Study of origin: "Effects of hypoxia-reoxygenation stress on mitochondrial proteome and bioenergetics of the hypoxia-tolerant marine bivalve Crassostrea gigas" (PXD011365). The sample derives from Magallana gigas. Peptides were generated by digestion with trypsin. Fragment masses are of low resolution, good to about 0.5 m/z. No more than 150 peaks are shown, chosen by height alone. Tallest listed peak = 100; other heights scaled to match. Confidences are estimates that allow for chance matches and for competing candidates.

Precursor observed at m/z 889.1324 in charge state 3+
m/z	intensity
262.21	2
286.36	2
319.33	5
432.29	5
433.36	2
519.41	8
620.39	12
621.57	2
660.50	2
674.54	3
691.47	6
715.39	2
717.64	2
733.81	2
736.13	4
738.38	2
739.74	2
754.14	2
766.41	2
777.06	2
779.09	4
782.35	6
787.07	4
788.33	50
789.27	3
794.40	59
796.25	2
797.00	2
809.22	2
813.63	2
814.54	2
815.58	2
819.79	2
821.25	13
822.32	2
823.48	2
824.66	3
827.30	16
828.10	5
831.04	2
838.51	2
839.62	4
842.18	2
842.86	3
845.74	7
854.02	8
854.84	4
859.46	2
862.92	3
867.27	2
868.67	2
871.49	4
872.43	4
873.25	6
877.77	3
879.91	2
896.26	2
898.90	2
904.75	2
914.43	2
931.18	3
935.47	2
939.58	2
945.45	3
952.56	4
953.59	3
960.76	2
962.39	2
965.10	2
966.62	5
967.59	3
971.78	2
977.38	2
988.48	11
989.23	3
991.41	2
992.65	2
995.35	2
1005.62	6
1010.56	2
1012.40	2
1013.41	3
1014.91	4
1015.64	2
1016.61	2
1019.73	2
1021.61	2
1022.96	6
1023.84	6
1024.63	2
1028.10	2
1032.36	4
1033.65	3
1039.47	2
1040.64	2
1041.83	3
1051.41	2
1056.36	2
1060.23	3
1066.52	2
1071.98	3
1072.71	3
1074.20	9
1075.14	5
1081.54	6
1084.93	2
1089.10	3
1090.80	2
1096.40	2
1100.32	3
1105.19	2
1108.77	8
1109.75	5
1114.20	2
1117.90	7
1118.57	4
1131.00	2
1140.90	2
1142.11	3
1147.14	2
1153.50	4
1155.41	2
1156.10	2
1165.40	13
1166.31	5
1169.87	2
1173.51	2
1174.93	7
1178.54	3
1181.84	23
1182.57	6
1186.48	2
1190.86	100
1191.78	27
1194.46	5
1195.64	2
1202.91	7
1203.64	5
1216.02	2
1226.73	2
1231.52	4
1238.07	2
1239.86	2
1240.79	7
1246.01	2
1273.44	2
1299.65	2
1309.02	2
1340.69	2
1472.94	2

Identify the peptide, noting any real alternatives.
SVVPGGGAVEAALSIYLENFATSLGSR
Est. probability: 0.99

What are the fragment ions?
b3 = 286.36, y3 = 319.33, y4 = 432.29, y4+i = 433.36, y5 = 519.41, y6 = 620.39, y6+i = 621.57, y7 = 691.47, y15-H2O²⁺ = 827.30, y8 = 838.51, y9 = 952.56, y9+i = 953.59, y18²⁺ = 971.78, b20²⁺ = 988.48, b22²⁺ = 1074.20, y10 = 1081.54, b13 = 1108.77, b13+i = 1109.75, b24-H2O²⁺ = 1165.40, y24-H2O²⁺ = 1181.84, y24²⁺ = 1190.86